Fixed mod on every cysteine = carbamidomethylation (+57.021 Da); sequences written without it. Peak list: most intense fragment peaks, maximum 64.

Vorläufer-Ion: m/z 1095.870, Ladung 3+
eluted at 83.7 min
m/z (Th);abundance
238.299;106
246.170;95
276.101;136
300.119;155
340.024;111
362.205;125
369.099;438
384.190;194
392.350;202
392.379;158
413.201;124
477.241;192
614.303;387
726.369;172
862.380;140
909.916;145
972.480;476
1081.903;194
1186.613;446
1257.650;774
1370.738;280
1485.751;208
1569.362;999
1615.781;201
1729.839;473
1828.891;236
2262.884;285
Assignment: SQVSMGAPSDIALEAVDEDIATLTASVHSASGR (prob. 0.90)
PTMs: none | Calculated monoisotopic mass: 3284.5831 Da | Bond coverage: 9 of 32 | Measured neutral mass: 3284.588 Da | Order not fixed by the main ion series: S1-A15, D17-E18, T22-L23, T24-V27, S29-R33
Interpreted peaks:
ion	m/z
y5	477.24
y6	614.30
y10	972.48
y12	1186.61
y13	1257.65
y14	1370.74
y15	1485.75
y17	1729.84
y18	1828.89
b4-H2O	384.19
int SMG	276.10
int PSD	300.12
int PSDI	413.20

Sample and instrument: Origin (species): Schistosoma mansoni. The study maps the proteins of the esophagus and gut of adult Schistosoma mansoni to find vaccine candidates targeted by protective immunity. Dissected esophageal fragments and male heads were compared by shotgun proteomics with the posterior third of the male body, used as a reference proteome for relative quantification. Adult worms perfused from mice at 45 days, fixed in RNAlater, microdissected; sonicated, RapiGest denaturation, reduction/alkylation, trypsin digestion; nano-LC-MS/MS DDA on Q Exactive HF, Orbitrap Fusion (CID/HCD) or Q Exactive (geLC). Conditions of this sample: material: esophageal fragment; time: adult, 45 days after mouse infection. Proteolysis: trypsin.